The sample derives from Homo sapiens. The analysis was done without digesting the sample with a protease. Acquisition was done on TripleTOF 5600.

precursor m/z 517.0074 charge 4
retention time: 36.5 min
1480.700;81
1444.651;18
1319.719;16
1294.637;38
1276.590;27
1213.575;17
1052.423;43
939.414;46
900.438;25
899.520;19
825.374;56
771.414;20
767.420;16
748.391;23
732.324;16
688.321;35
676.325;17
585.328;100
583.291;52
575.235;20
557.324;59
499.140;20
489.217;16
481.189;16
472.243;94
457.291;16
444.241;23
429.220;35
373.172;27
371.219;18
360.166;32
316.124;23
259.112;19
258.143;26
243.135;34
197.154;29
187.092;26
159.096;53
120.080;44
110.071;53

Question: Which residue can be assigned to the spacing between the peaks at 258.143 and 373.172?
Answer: The gap comes to 115.029. The residue that fits is aspartate (D), residue mass 115.027.

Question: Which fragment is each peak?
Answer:
360.17	y_3 +HFG
489.22	y_4 +E
688.32	y_6 +AQ
825.37	y_7 +H
939.41	y_8 +N
583.29	y_10^2 +LL
1294.64	y_11 +E
1480.70	y_12 +W
258.14	b_2 +KE
373.17	b_3 +D
187.09	b_3^2
472.24	b_4 +V
585.33	b_5 +I
771.41	b_6 +W
900.44	b_7 +E
1276.59	y_11-H2O
732.32	y_12-NH3^2
444.24	a_4
243.14	internal EL
429.22	internal IWE
110.07	Imm-H
120.08	Imm-F

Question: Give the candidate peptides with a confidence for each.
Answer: {"KEDVIWELLNHAQEHFG": "99%"}

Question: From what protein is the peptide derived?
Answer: Serotransferrin (TF, Q29443, Bos taurus), residues 282 to 298.

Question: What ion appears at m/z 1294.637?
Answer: m/z: 1294.637 | Ion: y_11 | Description: the last 11 residues (ELLNHAQEHFG), charge 1+